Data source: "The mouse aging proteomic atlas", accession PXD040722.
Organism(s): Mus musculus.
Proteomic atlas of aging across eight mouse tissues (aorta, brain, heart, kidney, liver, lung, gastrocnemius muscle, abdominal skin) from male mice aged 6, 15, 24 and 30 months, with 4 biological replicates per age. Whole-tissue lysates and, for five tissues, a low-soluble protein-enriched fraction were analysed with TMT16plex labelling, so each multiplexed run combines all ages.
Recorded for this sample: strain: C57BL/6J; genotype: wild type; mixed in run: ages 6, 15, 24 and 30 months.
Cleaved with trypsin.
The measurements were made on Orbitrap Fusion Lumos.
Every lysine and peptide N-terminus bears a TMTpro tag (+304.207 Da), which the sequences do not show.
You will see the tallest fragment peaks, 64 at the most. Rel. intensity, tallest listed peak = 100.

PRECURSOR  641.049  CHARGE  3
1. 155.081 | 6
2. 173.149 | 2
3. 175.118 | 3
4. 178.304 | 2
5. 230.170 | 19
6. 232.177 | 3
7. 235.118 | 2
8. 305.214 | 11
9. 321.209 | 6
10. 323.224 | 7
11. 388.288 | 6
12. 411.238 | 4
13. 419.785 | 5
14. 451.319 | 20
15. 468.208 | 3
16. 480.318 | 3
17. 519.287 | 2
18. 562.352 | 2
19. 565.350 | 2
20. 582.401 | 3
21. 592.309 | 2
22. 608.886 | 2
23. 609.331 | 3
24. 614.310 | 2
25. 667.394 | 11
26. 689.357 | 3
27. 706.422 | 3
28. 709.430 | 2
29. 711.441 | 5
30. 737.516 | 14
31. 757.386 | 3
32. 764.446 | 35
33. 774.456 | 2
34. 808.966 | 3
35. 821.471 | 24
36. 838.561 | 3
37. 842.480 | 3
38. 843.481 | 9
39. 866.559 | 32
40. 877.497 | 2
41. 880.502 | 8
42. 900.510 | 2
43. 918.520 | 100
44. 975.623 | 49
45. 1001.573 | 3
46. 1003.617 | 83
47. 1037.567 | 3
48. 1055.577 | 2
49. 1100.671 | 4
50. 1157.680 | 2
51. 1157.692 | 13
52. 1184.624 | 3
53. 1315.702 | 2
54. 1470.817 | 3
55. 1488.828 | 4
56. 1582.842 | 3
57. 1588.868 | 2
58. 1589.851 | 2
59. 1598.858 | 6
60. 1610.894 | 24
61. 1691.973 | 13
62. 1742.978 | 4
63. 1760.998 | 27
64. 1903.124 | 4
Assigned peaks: 451.319 = y1, 667.394 = y3, 764.446 = y4, 821.471 = y5, 411.238 = y5(2+), 918.520 = y6, 1055.577 = y7, 1184.624 = y8, 737.516 = b1, 866.559 = b2, 1003.617 = b3, 1100.671 = b4, 1157.692 = b5, 1470.817 = b8, 562.352 = y2-H2O, 900.510 = y6-H2O, 1037.567 = y7-H2O, 519.287 = y7-H2O(2+), 838.561 = a2, 975.623 = a3, 155.081 = internal PG, 235.118 = internal HP, 468.208 = internal PGPSE, 305.214 = tag ion
Candidate: KEHPGPSEK - 0.99
Chemical formula: C67[13C]21H144N16[15N]6O24 | Calculated mass: 1920.1250 Da | Share of listed intensity explained: 67% | Backbone bonds with an ion: 7 of 8 | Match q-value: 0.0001 | Protein match: Triadin (Trdn, E9Q9K5) | Species: Mus musculus